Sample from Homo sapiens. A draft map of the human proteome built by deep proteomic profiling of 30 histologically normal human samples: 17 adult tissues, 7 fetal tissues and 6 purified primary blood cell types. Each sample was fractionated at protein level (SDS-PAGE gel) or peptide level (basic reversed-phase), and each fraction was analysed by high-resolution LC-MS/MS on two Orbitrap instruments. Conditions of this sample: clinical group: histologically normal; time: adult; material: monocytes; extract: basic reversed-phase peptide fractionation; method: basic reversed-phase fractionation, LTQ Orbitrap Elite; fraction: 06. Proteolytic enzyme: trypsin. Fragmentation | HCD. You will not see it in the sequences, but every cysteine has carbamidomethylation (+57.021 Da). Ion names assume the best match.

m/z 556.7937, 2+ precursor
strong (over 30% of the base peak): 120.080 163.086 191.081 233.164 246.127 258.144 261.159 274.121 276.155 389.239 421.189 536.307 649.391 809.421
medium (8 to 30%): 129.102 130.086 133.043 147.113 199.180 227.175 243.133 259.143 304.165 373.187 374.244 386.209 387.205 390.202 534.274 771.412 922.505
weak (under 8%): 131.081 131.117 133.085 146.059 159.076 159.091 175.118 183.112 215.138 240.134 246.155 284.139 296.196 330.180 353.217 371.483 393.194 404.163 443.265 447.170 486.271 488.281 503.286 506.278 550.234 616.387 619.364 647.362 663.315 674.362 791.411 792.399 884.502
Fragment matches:
* 147.113 = y1+
* 276.155 = y2+
* 389.239 = y3+
* 536.307 = y4+
* 649.391 = y5+
* 809.421 = y6+
* 922.505 = y7+
* 191.081 = b1+
* 304.165 = b2+
* 129.102 = y1-H2O+
* 130.086 = y1-NH3+
* 258.144 = y2-H2O+
* 791.411 = y6-H2O+
* 792.399 = y6-NH3+
* 163.086 = a1+
* 215.138 = int(LE-CO)
* 233.164 = int(IF-CO)
* 243.133 = int(LE)
* 246.127 = int(LC-CO)
* 261.159 = int(IF)
* 274.121 = int(LC)
* 374.244 = int(IFL)
* 387.205 = int(LCI)
* 390.202 = int(FLE)
* 421.189 = int(CIF)
* 503.286 = int(IFLE)
* 534.274 = int(LCIF)
* 120.080 = Imm-F
* 133.043 = Imm-C(cam)
Best hit: [Carbamyl]-FLCIFLEK - 99%
Elemental formula: C53H81N11O13S
Theoretical neutral mass: 1111.5736 Da
Error: -0.7 ppm
Explained intensity: 82%
Backbone bonds with an ion: 7 of 7
Protein match: DNA-dependent protein kinase catalytic subunit (PRKDC, P78527)
Species: Homo sapiens
Measured neutral mass: 1111.573 Da